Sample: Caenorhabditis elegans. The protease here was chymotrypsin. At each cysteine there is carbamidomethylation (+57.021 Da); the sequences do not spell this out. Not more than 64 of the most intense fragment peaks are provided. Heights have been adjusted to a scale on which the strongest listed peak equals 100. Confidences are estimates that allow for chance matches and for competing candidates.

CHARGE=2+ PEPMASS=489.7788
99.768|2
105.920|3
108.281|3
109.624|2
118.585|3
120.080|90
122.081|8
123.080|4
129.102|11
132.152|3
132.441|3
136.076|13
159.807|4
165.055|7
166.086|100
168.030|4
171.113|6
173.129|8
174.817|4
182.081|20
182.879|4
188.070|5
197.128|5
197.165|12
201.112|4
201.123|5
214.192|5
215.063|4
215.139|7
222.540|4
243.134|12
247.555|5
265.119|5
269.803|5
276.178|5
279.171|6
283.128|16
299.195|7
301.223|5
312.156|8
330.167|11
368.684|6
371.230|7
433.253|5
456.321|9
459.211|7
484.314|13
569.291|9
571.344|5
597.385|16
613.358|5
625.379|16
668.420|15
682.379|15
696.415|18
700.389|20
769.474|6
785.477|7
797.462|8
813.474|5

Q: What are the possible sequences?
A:
  KIEIESLF | very likely

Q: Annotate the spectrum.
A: 120.080 [imm(F)], 166.086 [y1], 173.129 [int(SL-28)], 201.123 [int(SL)], 214.192 [a2], 215.139 [int(IE-28)], 243.134 [int(IE)], 279.171 [y2], 312.156 [int(IES-18)], 330.167 [int(IES)], 371.230 [b3], 456.321 [a4], 459.211 [int(EIES)], 484.314 [b4], 613.358 [b5], 682.379 [b6-18], 700.389 [b6], 785.477 [a7], 813.474 [b7]

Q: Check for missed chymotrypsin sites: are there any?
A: Cleavage did not occur after L7; the total is 1.

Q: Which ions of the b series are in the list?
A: b3, b4, b5, b6 and b7.

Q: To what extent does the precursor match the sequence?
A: Calc. m/z 489.7790, error -0.3 ppm.